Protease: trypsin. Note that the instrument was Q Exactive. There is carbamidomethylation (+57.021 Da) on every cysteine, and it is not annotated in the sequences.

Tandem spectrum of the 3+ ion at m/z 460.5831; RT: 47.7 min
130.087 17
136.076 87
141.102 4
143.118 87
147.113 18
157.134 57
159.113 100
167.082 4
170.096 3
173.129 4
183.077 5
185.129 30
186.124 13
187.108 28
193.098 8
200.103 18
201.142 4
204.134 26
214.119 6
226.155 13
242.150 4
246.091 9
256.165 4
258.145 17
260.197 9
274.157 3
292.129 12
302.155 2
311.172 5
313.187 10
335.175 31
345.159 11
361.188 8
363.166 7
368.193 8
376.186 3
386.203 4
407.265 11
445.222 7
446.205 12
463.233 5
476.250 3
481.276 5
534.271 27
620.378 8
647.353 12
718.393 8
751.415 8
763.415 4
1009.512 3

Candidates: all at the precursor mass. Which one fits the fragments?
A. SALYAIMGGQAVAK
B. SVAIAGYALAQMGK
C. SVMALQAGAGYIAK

Option: B; peptide: SVAIAGYALAQMGK. Per candidate, the matched b and y ions number 2 for A, 10 for B and 2 for C.

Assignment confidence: firm
Annotated peaks: 147.113 -> y1, 204.134 -> y2, 335.175 -> y3, 463.233 -> y4, 534.271 -> y5, 647.353 -> y6, 718.393 -> y7, 1009.512 -> y10, 187.108 -> b2, 258.145 -> b3, 130.087 -> y1-NH3, 186.124 -> y2-H2O, 445.222 -> y4-H2O, 446.205 -> y4-NH3, 481.276 -> b6-H2O, 159.113 -> a2, 157.134 -> AI-CO internal, 185.129 -> AI internal, 200.103 -> AQ internal, 242.150 -> IAG internal, 256.165 -> AIA internal, 292.129 -> AGY internal, 313.187 -> LAQ internal, 363.166 -> AGYA internal, 136.076 -> imm Y